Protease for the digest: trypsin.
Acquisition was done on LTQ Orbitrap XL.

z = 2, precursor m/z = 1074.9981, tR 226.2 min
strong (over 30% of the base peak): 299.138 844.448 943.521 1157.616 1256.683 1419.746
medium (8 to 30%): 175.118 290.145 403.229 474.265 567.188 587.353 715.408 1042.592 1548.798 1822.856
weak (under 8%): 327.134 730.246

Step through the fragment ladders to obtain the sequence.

A precursor at m/z 1074.9981 with charge 2+ means a neutral mass of 2147.982 Da.

y series, C-terminal end first, starting from the mass of water plus a proton (19.018):
y1 175.118: +156.100 = R
y2 290.145: +115.027 = D
y3 403.229: +113.084 = L/I
y4 474.265: +71.036 = A
y5 587.353: +113.088 = L/I
y6 715.408: +128.055 = Q
y7 844.448: +129.040 = E
y8 943.521: +99.073 = V
y9 1042.592: +99.071 = V
y10 1157.616: +115.024 = D
y11 1256.683: +99.067 = V
y12 1419.746: +163.063 = Y
y13 1548.798: +129.052 = E
y(n) 1822.856: +274.058 = possibly C(+57.02) + N (order not shown)
Beyond the last y ion, up to the whole peptide (MH+): 326.13 = possibly Y + Y

Take a proton (1.007) as the start and read the b series from the N-terminus:
b2 327.134: +326.127 = possibly Y + Y
b(n) 730.246: +403.112 = a stretch of undetermined residues

Together the steps give [326.127 Da][274.058 Da]EYVDVVEQLALDR, with each open stretch written as its mass. Each L may be isoleucine.

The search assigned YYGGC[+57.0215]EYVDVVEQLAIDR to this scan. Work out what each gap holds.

326.127: YY, 326.127 by calculation
274.058: GGC[+57.0215], 274.074 by calculation
Total: 2147.983 Da calculated, 2147.982 Da from the precursor.

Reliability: 99%
Ions assigned:
1157.616,y10
1256.683,y11
943.521,y8
1419.746,y12
844.448,y7
299.138,a2
474.265,y4
1042.592,y9
1822.856,y16
1548.798,y13
175.118,y1
290.145,y2
403.229,y3
715.408,y6
587.353,y5
730.246,b6
327.134,b2